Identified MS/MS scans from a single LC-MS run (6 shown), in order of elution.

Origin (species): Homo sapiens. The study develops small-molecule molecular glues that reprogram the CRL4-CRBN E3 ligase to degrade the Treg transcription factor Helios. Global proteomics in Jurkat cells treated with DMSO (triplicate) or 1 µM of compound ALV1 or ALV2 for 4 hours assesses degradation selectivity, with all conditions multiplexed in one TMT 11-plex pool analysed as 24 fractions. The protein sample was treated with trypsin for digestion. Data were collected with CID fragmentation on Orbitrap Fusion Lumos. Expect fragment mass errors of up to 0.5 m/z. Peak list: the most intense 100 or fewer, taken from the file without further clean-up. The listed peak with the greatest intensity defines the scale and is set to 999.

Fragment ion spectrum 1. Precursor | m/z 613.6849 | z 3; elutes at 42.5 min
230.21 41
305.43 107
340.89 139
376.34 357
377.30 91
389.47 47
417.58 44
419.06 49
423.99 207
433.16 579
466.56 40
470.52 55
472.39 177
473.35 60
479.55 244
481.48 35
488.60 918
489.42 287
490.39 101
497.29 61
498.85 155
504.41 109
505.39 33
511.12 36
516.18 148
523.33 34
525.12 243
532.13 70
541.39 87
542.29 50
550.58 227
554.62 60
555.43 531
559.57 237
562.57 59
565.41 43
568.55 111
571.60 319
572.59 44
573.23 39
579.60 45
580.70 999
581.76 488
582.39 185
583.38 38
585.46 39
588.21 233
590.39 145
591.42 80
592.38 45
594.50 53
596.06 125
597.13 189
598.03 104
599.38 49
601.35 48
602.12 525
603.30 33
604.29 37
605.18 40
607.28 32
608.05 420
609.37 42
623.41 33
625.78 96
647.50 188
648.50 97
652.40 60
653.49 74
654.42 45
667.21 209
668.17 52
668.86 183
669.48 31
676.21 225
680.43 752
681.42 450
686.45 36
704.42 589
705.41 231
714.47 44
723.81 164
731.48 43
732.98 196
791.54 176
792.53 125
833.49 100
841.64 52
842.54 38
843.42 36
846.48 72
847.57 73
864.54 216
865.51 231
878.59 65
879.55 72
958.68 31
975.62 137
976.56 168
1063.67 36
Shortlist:
1. [TMT6plex]-IEHAPSPSSGGTLK[TMT6plex], secure
Peaks accounted for: b3++ (305.43); b4++ (340.89); y1+ (376.34); y1+ M+1 (377.30); b6++ (433.16); b7++ (481.48); y8++ (488.60); y2+ (489.42); y2+ M+1 (490.39); b8++ (525.12); b9-H2O++ (559.57); b9++ (568.55); y10++ (580.70); y3+ (590.39); b10++ (597.13); precursor-H2O+++ (608.05); b3+ (609.37); y4+ (647.50); y4+ M+1 (648.50); b12++ or y12-NH3++ (676.21); b4+ (680.43); y5-H2O+ (686.45); y5+ (704.42); y5+ M+1 (705.41); y6+ (791.54); b6-H2O+ (846.48); b6+ (864.54); y7+ (878.59); y8+ (975.62)

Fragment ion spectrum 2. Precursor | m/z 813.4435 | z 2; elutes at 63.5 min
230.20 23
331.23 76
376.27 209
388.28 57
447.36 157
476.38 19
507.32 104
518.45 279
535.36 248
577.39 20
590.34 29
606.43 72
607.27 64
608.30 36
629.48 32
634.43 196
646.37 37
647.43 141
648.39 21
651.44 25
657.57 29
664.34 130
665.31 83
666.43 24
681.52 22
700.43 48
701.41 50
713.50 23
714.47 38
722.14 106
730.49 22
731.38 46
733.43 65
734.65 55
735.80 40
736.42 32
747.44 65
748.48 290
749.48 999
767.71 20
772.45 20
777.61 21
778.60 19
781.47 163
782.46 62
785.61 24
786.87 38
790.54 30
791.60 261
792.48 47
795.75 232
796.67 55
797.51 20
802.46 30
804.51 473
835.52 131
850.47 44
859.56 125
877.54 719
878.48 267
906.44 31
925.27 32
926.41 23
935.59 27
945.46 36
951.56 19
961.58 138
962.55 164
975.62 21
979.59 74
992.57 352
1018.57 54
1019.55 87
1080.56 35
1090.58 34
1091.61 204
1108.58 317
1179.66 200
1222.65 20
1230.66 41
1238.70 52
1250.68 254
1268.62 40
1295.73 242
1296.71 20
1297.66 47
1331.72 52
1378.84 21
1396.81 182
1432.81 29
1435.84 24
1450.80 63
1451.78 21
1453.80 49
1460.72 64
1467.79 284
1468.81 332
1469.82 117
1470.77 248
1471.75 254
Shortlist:
1. [TMT6plex]-TGFVDETEAAK[TMT6plex], secure
Peaks accounted for: b1+ (331.23); y1+ (376.27); b2+ (388.28); y2+ (447.36); a3+ (507.32); y3+ (518.45); b3+ (535.36); a4+ (606.43); y4-H2O+ (629.48); b4+ (634.43); y4+ (647.43); y5-H2O+ (730.49); y5+ (748.48); b5+ (749.48); precursor-H2O++ (804.51); a6+ (850.47); y6-H2O+ (859.56); y6+ (877.54); a7+ (951.56); b7-H2O+ (961.58); y7-NH3+ (975.62); b7+ (979.59); y7+ (992.57); a8+ (1080.56); b8-H2O+ (1090.58); y8+ (1091.61); b8+ (1108.58); b9+ (1179.66); y9+ (1238.70); b10+ (1250.68); y10+ (1295.73); y10+ M+1 (1296.71)

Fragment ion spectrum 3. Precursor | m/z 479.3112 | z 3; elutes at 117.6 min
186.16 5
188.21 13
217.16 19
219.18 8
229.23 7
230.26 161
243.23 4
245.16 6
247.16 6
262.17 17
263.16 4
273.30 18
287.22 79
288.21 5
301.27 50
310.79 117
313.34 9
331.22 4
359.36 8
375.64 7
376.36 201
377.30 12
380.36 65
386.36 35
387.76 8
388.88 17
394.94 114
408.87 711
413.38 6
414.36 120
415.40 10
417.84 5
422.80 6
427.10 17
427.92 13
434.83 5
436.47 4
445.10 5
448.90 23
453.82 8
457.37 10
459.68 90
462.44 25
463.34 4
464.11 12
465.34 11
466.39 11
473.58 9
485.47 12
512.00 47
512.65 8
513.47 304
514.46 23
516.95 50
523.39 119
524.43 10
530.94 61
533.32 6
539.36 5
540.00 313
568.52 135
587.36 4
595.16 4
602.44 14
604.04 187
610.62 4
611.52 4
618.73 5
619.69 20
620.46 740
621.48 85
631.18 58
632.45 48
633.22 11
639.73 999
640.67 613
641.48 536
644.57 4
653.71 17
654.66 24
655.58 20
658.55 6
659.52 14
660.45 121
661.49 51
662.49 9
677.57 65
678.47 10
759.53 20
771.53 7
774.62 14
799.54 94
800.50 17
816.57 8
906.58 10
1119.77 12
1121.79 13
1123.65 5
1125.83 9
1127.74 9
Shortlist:
1. [TMT6plex]-AIVFRPFK[TMT6plex], secure
Peaks accounted for: b1+ (301.27); y3++ (310.79); y1+ (376.36); y1+ M+1 (377.30); a2+ (386.36); b5++ (408.87); b2+ (414.36); b2+ M+1 (415.40); y5++ (462.44); y6++ (512.00); b3+ (513.47); b3+ M+1 (514.46); y2+ (523.39); y2+ M+1 (524.43); b7++ (530.94); y7++ (568.52); y3+ (620.46); y3+ M+1 (621.48); b4+ (660.45); b4+ M+1 (661.49); y4-NH3+ (759.53); b5-NH3+ (799.54); b5-NH3+ M+1 (800.50)

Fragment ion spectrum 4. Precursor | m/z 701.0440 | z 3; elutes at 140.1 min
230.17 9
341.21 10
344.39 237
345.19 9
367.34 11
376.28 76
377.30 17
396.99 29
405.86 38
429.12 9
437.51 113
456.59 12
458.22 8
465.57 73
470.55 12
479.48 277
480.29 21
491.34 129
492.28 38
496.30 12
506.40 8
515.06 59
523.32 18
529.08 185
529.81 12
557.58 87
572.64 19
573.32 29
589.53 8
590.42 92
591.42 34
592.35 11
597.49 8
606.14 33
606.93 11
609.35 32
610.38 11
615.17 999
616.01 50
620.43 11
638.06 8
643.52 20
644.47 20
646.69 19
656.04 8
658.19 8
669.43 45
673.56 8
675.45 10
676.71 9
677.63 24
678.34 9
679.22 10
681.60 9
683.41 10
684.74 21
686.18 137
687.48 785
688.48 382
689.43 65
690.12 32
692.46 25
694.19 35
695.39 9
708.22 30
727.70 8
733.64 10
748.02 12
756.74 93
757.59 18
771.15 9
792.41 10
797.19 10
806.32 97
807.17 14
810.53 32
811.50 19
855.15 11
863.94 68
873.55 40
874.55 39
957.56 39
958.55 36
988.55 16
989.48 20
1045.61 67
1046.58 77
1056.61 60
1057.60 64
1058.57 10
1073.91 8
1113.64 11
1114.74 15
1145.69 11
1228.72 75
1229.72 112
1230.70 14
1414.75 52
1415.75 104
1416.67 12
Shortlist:
1. [TMT6plex]-HELSNFVGDWPVDK[TMT6plex], secure
Peaks accounted for: y4++ (344.39); y1+ (376.28); y1+ M+1 (377.30); b5++ (405.86); y5++ (437.51); b6++ (479.48); y2+ (491.34); y2+ M+1 (492.28); b7++ (529.08); b8++ (557.58); y3+ (590.42); b3+ (609.35); b3+ M+1 (610.38); b9++ (615.17); y4-H2O+ (669.43); y4+ (687.48); y4+ M+1 (688.48); b11++ (756.74); b12++ (806.32); b5+ (810.53); b5+ M+1 (811.50); y5+ (873.55); b6+ (957.56); y7+ (1045.61); b7+ (1056.61); b9+ (1228.72); b10+ (1414.75)

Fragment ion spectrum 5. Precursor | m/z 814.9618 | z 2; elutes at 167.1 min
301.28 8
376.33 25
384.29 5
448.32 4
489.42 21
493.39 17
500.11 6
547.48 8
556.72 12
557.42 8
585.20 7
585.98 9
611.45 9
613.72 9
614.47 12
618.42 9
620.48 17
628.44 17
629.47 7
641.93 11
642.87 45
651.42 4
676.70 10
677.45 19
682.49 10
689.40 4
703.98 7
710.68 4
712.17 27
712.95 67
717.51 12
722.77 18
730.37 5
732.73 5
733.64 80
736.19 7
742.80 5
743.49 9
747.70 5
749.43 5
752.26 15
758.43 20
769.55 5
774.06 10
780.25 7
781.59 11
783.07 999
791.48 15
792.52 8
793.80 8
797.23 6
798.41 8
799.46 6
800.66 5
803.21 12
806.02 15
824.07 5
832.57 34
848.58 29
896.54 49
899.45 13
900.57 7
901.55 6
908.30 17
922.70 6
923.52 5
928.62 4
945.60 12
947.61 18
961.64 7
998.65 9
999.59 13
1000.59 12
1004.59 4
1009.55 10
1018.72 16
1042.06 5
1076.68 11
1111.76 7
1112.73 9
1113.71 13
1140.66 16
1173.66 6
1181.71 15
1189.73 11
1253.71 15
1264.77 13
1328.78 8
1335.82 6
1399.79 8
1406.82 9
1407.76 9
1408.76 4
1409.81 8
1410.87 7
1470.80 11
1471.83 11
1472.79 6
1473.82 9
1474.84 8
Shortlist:
1. [TMT6plex]-AM[Oxidation]YAVDLMLK[TMT6plex], probable
Peaks accounted for: y1+ (376.33); y2+ (489.42); y4+ (733.64); y5+ (848.58); b6+ (896.54)

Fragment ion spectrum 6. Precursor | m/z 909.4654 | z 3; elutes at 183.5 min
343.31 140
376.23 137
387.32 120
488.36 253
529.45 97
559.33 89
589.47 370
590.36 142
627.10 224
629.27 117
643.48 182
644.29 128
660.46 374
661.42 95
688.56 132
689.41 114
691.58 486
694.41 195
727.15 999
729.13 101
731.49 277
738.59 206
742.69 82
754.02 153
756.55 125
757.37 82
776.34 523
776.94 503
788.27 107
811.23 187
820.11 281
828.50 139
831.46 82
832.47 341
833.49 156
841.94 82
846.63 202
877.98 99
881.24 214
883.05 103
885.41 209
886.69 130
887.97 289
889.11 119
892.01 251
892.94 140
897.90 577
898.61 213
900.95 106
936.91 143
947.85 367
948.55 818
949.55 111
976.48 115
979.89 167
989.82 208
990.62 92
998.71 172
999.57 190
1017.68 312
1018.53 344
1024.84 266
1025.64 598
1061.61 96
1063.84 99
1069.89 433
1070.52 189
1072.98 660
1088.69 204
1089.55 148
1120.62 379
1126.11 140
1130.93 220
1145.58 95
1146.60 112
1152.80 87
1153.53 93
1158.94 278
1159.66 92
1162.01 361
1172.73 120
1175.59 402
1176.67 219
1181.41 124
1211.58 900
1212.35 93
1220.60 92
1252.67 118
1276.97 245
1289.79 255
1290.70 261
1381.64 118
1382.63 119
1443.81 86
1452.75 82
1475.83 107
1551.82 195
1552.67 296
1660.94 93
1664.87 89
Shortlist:
1. [TMT6plex]-GM[Oxidation]FLSQEDVEAVSANATAATTVLR, secure
Peaks accounted for: y3+ (387.32); y4+ (488.36); y5+ (589.47); y5+ M+1 (590.36); y6+ (660.46); y6+ M+1 (661.42); b10++ (691.58); b4+ (694.41); y7+ (731.49); b12++ (776.34); b13++ (820.11); y8+ (832.47); y8+ M+1 (833.49); b14-H2O++ (846.63); b16++ (947.85); b17++ (998.71); y10-H2O+ (999.57); y10+ (1017.68); b19++ (1069.89); y11+ (1088.69); y11+ M+1 (1089.55); b8+ (1153.53); y12+ (1175.59); y12+ M+1 (1176.67); b9+ (1252.67); b23++ (1276.97); b10+ (1381.64); b10+ M+1 (1382.63); b11+ (1452.75); b12+ (1551.82)